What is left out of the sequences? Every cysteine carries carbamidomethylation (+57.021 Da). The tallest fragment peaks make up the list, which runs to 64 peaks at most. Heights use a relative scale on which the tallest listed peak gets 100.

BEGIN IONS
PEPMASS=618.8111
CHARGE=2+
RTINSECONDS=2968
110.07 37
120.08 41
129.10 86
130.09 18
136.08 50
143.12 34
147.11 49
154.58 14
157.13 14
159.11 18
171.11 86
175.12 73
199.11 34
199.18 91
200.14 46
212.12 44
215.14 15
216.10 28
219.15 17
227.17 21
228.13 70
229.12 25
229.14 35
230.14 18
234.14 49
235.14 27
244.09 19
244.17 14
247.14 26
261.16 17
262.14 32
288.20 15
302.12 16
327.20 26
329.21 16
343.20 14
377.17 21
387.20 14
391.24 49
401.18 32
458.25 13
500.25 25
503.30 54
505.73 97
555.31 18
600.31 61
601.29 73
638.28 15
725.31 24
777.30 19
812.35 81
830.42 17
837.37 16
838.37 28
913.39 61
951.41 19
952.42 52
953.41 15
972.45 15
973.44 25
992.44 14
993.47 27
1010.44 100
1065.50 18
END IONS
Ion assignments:
147.11: y1
234.14: y2
638.28: y6
725.31: y7
812.35: y8
913.39: y9
1010.44: y10
505.73: y10++
227.17: b2
129.10: y1-H2O
130.09: y1-NH3
992.44: y10-H2O
199.18: a2
Putative IDs: {"IIPTSSGTMDSK": "high"}
Modified residues: none
Molecular formula: C51H89N13O20S
Monoisotopic mass: 1235.6068 Da
Precursor mass error: +0.7 ppm
Bond coverage: 7 of 11
Stretches of unproven order: G7-D10

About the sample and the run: The digest was prepared with trypsin. The spectra were recorded with HCD fragmentation.